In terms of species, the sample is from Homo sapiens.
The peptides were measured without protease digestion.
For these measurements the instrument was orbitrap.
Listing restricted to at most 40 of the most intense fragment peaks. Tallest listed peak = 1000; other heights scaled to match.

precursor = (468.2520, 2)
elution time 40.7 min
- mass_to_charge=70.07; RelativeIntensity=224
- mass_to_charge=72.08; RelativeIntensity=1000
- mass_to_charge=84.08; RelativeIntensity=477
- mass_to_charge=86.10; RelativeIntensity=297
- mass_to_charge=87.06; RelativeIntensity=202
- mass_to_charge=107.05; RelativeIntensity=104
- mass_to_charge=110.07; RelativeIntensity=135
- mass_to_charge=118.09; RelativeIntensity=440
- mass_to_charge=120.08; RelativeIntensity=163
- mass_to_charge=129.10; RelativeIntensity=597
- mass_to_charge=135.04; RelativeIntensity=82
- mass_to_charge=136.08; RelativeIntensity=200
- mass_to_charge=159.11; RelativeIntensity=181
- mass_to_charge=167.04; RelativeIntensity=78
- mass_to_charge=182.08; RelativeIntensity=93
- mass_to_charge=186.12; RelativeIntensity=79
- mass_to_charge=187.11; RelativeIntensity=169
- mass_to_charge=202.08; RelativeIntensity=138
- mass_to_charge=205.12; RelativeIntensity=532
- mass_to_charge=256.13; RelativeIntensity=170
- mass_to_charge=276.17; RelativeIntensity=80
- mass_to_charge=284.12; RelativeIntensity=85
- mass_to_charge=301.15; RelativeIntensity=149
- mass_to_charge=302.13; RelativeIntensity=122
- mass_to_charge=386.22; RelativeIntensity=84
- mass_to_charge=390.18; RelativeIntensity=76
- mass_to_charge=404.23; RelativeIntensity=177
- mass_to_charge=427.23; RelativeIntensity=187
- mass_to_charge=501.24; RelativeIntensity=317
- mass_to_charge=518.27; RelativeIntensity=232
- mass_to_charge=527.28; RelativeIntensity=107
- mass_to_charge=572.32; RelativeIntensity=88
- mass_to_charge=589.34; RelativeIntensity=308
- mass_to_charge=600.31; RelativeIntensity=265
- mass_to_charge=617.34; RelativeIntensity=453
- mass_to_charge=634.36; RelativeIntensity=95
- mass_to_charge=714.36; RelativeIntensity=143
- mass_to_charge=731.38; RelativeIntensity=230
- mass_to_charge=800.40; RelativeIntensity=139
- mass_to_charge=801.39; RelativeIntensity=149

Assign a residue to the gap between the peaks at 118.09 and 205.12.
That is a gap of 87.03, so it matches serine (S) (residue mass 87.03).

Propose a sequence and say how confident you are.
KFQNVNSV (prob. 0.99)

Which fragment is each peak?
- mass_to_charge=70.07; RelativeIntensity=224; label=unassigned
- mass_to_charge=72.08; RelativeIntensity=1000; label=imm(V)
- mass_to_charge=84.08; RelativeIntensity=477; label=imm(K-NH3)
- mass_to_charge=86.10; RelativeIntensity=297; label=unassigned
- mass_to_charge=87.06; RelativeIntensity=202; label=imm(N)
- mass_to_charge=107.05; RelativeIntensity=104; label=unassigned
- mass_to_charge=110.07; RelativeIntensity=135; label=unassigned
- mass_to_charge=118.09; RelativeIntensity=440; label=y1
- mass_to_charge=120.08; RelativeIntensity=163; label=imm(F)
- mass_to_charge=129.10; RelativeIntensity=597; label=unassigned
- mass_to_charge=135.04; RelativeIntensity=82; label=unassigned
- mass_to_charge=136.08; RelativeIntensity=200; label=unassigned
- mass_to_charge=159.11; RelativeIntensity=181; label=unassigned
- mass_to_charge=167.04; RelativeIntensity=78; label=unassigned
- mass_to_charge=182.08; RelativeIntensity=93; label=unassigned
- mass_to_charge=186.12; RelativeIntensity=79; label=unassigned
- mass_to_charge=187.11; RelativeIntensity=169; label=y2-H2O
- mass_to_charge=202.08; RelativeIntensity=138; label=int NS
- mass_to_charge=205.12; RelativeIntensity=532; label=y2
- mass_to_charge=256.13; RelativeIntensity=170; label=unassigned
- mass_to_charge=276.17; RelativeIntensity=80; label=b2
- mass_to_charge=284.12; RelativeIntensity=85; label=unassigned
- mass_to_charge=301.15; RelativeIntensity=149; label=y3-H2O
- mass_to_charge=302.13; RelativeIntensity=122; label=y3-NH3
- mass_to_charge=386.22; RelativeIntensity=84; label=b3-H2O
- mass_to_charge=390.18; RelativeIntensity=76; label=int FQN
- mass_to_charge=404.23; RelativeIntensity=177; label=b3
- mass_to_charge=427.23; RelativeIntensity=187; label=unassigned
- mass_to_charge=501.24; RelativeIntensity=317; label=b4-NH3
- mass_to_charge=518.27; RelativeIntensity=232; label=b4
- mass_to_charge=527.28; RelativeIntensity=107; label=unassigned
- mass_to_charge=572.32; RelativeIntensity=88; label=unassigned
- mass_to_charge=589.34; RelativeIntensity=308; label=a5
- mass_to_charge=600.31; RelativeIntensity=265; label=b5-NH3
- mass_to_charge=617.34; RelativeIntensity=453; label=b5
- mass_to_charge=634.36; RelativeIntensity=95; label=unassigned
- mass_to_charge=714.36; RelativeIntensity=143; label=b6-NH3
- mass_to_charge=731.38; RelativeIntensity=230; label=b6
- mass_to_charge=800.40; RelativeIntensity=139; label=b7-H2O
- mass_to_charge=801.39; RelativeIntensity=149; label=b7-NH3

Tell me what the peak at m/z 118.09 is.
m/z 118.09, ion y1, the last residue (V), charge 1+.

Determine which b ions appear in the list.
b2, b3, b4, b5 and b6.